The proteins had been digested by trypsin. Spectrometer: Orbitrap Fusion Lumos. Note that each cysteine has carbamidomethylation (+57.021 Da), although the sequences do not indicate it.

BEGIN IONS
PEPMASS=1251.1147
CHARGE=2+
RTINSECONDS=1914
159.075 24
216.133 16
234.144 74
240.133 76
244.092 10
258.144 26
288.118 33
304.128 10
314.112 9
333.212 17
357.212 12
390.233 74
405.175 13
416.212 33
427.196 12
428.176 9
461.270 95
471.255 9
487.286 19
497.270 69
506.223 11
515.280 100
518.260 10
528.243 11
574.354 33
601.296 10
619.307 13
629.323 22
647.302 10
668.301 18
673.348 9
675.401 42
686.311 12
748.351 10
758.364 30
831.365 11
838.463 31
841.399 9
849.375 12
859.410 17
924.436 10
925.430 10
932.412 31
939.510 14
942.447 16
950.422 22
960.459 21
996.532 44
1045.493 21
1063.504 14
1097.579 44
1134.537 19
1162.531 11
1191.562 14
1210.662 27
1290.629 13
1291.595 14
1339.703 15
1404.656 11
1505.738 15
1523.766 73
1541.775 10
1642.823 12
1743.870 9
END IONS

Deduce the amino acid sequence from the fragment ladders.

Since the precursor at m/z 1251.1147 has charge 2+, its neutral mass is 2500.215 Da.

y series, C-terminal end first, starting from the mass of water plus a proton (19.018):
y2 234.144: +215.126 = possibly K + S (order not shown)
y3 333.212: +99.068 = V
y4 390.233: +57.021 = G
y5 461.270: +71.037 = A
y6 574.354: +113.084 = L/I
y7 675.401: +101.047 = T
y8 838.463: +163.062 = Y
y9 939.510: +101.047 = T
y10 996.532: +57.022 = G
y11 1097.579: +101.047 = T
y12 1210.662: +113.083 = L/I
y13 1339.703: +129.041 = E
y? 1541.775: +202.072 = possibly A + M, or D + S (order not shown)
y? 1642.823: +101.048 = T
y? 1743.870: +101.047 = T
Delta (MH+ - last y): 757.35 = a stretch that the mass alone does not identify

Stepping through the b ions from the N-terminus, beginning from a proton (1.007):
b2 159.075: +158.068 = possibly A + S, or G + T (order not shown)
b3 288.118: +129.043 = E
b4 416.212: +128.094 = K
b5 515.280: +99.068 = V
b6 629.323: +114.043 = N
b7 758.364: +129.041 = E
b8 859.410: +101.046 = T
b9 960.459: +101.049 = T
b? 1162.531: +202.072 = possibly A + M, or D + S (order not shown)
b? 1404.656: +242.125 = possibly E + L/I, or K + N (order not shown)

These steps get as far as {158.068}EKVNETT{202.072}ELTGTYTLAGV{215.126}, leaving the gaps open. Leu and Ile weigh the same, so both are written L.

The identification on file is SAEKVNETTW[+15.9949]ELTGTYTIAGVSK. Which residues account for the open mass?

158.068: SA, 158.069 by calculation
202.072: W[+15.9949], 202.074 by calculation
215.126: SK, 215.127 by calculation
The peptide's calculated mass is 2500.233 Da.

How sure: high
Assignments: 234.14 y2 | 333.21 y3 | 390.23 y4 | 461.27 y5 | 574.35 y6 | 675.40 y7 | 838.46 y8 | 939.51 y9 | 996.53 y10 | 1097.58 y11 | 1210.66 y12 | 1339.70 y13 | 1541.78 y14 | 1642.82 y15 | 1743.87 y16 | 159.08 b2 | 288.12 b3 | 416.21 b4 | 515.28 b5 | 629.32 b6 | 758.36 b7 | 859.41 b8 | 960.46 b9 | 1162.53 b10 | 1404.66 b12 | 216.13 y2-18 | 1523.77 y14-18 | 497.27 b5-18 | 841.40 b8-18 | 942.45 b9-18 | 487.29 a5 | 1134.54 a10 | 240.13 internal EK-18 | 244.09 internal NE | 258.14 internal EK | 304.13 internal TW[+15.9949] | 357.21 internal EKV | 405.18 internal TTW[+15.9949] | 471.26 internal EKVN